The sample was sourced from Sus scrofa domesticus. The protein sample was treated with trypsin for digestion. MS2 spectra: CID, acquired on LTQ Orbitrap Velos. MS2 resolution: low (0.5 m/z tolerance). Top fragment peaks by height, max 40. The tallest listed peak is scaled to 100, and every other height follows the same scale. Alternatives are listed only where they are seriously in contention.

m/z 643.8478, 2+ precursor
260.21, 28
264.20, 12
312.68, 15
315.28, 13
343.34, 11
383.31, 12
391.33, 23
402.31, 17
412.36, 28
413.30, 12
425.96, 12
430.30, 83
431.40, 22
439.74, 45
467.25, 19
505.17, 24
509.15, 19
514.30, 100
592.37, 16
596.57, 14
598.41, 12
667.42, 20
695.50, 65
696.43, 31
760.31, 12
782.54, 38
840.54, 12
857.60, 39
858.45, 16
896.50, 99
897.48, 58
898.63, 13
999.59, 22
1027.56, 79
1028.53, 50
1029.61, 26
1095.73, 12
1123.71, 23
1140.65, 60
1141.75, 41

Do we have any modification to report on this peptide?
No modifications to list.

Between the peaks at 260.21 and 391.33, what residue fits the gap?
Spacing 131.12 -> methionine (M), residue mass 131.04.

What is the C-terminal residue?
The residue is lysine (K).

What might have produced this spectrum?
* RSVSPPASNMLK - 99%

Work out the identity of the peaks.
{"b10^2": 514.30, "b9": 896.50, "b4": 430.30, "b10": 1027.56, "b7": 695.50, "b11": 1140.65, "b9 isotope": 897.48, "b10 isotope": 1028.53, "b11 isotope": 1141.75, "y8": 857.60, "b8": 782.54, "b7 isotope": 696.43, "y2": 260.21, "b4-H2O": 412.36, "y3": 391.33, "b11-NH3": 1123.71, "a10": 999.59, "b4 isotope": 431.40, "a7": 667.42, "a4": 402.31, "y8 isotope": 858.45, "y5": 592.37, "a3": 315.28, "y8-NH3": 840.54, "b3": 343.34}

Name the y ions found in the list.
y2, y3, y5 and y8.